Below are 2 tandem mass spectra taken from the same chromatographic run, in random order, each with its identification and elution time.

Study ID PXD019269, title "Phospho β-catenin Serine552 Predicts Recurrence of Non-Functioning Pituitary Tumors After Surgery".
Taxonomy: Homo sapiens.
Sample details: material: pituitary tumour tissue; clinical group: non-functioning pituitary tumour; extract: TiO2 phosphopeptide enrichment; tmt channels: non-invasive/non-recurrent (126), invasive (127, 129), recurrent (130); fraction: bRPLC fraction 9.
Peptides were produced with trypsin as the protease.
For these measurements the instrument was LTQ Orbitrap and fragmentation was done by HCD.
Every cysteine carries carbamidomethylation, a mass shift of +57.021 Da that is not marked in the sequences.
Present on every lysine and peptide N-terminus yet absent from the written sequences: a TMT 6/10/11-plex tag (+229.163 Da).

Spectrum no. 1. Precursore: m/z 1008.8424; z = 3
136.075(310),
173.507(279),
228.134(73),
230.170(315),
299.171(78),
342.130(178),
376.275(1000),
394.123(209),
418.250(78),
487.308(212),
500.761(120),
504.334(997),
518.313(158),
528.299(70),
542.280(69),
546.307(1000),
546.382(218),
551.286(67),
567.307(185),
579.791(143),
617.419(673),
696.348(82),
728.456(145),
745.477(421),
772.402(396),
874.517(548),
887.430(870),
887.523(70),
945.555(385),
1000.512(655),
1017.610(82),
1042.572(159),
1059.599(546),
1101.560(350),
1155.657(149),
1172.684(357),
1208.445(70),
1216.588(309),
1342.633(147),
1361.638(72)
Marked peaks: 136.075: imm Y, 228.134: int(LN), 230.170: intact tag, 299.171: int(LNA), 342.130: int(PED), 376.275: y1, 394.123: int(YDD), 418.250: b2, 487.308: y2-NH3, 504.334: y2, 518.313: a3, 528.299: b3-H2O, 546.307: b3, 617.419: y3, 728.456: y4-NH3, 745.477: y4, 772.402: b5, 874.517: y5, 887.430: b6, 945.555: y6, 1000.512: b7, 1042.572: y7-NH3, 1059.599: y7, 1101.560: b8, 1155.657: y8-NH3, 1172.684: y8, 1216.588: b9, 1342.633: b11-H2O
Plausible peptides:
1. TSQPEDLTDGSYDDVLNAEQLQK (confidence 99%)
RT (min): 54.5

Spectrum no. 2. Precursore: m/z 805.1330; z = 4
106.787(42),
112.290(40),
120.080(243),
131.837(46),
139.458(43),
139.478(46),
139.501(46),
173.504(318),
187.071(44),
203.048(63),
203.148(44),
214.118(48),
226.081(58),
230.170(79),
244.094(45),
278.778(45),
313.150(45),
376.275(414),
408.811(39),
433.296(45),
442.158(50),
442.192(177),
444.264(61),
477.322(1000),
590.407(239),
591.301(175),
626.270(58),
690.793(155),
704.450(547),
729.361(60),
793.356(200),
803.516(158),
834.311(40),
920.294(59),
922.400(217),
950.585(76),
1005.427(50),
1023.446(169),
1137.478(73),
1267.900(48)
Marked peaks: 120.080: imm F, 214.118: int(VN), 226.081: int(NE-H2O), 230.170: intact tag, 244.094: int(NE), 313.150: int(PSQ), 376.275: y1, 442.192: int(PSQE), 444.264: b2, 477.322: y2, 590.407: y3, 591.301: b3, 704.450: y4, 729.361: b5-CH4SO, 793.356: b5, 803.516: y5, 922.400: b6, 950.585: y6, 1023.446: b7
Plausible peptides:
1. DVM(ox)SDETNNEETESPSQEFVNITK (confidence 99%)
RT (min): 50.0